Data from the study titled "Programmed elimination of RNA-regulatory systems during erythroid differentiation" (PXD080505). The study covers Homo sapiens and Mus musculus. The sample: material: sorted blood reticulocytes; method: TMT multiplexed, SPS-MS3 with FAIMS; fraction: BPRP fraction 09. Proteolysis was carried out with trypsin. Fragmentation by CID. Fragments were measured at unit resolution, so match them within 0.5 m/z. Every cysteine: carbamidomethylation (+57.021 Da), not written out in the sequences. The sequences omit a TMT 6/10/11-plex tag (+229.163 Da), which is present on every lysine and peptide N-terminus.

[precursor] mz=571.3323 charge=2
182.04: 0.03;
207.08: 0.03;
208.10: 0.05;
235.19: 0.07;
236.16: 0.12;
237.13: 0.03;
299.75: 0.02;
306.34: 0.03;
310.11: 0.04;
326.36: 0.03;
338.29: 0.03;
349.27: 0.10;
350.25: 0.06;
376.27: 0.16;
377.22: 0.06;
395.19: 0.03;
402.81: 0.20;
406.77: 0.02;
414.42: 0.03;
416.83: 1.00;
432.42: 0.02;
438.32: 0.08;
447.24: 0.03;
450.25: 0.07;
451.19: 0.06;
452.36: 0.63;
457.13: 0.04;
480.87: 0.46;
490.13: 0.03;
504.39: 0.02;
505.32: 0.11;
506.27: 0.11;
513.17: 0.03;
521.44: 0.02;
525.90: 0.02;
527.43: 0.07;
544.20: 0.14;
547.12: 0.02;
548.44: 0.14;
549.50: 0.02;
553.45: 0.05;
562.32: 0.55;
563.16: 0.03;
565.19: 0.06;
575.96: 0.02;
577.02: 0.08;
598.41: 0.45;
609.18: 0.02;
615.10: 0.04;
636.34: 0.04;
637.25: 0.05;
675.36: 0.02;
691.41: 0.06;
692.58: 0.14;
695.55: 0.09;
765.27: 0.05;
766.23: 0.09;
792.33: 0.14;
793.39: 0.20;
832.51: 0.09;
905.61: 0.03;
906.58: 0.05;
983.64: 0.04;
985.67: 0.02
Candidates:
  AIIAPHAGY | 99%
Elemental formula: C51[13C]4H85N12[15N]O13
Matched intensity: 54%
Bond coverage: 7 of 8
Observed mass: 1140.650 Da
Peptide ends: one end was not made by the enzyme
Order not shown by the fragments: A1-I2
Marked peaks:
182.04  y1
310.11  y3
414.42  b2
416.83  b6^2
447.24  y4
452.36  b7^2
480.87  b8^2
527.43  b3
544.20  y5
562.32  precursor-H2O^2
598.41  b4
695.55  b5
832.51  b6